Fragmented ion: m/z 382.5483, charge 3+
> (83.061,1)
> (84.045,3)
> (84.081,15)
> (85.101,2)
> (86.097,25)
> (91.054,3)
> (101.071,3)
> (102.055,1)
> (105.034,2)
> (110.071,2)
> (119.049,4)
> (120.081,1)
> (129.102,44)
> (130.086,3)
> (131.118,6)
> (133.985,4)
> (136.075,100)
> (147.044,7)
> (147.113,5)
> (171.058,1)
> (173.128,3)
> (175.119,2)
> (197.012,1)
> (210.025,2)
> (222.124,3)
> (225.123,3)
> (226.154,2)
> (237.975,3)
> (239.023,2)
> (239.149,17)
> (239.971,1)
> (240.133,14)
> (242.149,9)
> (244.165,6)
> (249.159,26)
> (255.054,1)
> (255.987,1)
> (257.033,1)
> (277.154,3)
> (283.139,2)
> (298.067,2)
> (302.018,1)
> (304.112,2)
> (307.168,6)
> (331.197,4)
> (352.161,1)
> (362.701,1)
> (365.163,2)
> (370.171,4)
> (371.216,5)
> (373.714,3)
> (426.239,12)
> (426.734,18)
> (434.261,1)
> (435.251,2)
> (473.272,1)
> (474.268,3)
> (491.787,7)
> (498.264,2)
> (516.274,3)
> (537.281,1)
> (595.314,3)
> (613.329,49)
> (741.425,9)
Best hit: YLQKPGQSPK (0.99)
Modified residues: none
Molecular formula: C52H84N14O15
Intensity explained: 77%
Bonds covered: 8 of 9
Measured neutral mass: 1144.623 Da
Termini: one end was not made by the enzyme
Residues the ladder does not order: G6-Q7
Annotation:
- y1 +K, 147.113
- y2 +P, 244.165
- y3 +S, 331.197
- y5 +GQ, 516.274
- y6 +P, 613.329
- y6++, 307.168
- y7 +K, 741.425
- y7++, 371.216
- y9++ +LQ, 491.787
- b2 +YL, 277.154
- y1-H2O, 129.102
- y1-NH3, 130.086
- y2-H2O, 226.154
- y5-H2O, 498.264
- y6-H2O, 595.314
- y7-NH3++, 362.701
- y8-H2O++, 426.239
- y8-NH3++, 426.734
- a2, 249.159
- internal-LQ, 242.149
- internal-PGQ, 283.139
- internal-PGQS, 370.171
- Imm-Q-NH3, 84.045
- Imm-K-NH3, 84.081
- Imm-L/I, 86.097
- Imm-Q, 101.071
- Imm-Y, 136.075

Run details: Species listed for the study: Homo sapiens and Mus musculus. The peptides come from proteins digested with trypsin. Spectrometer: Q Exactive.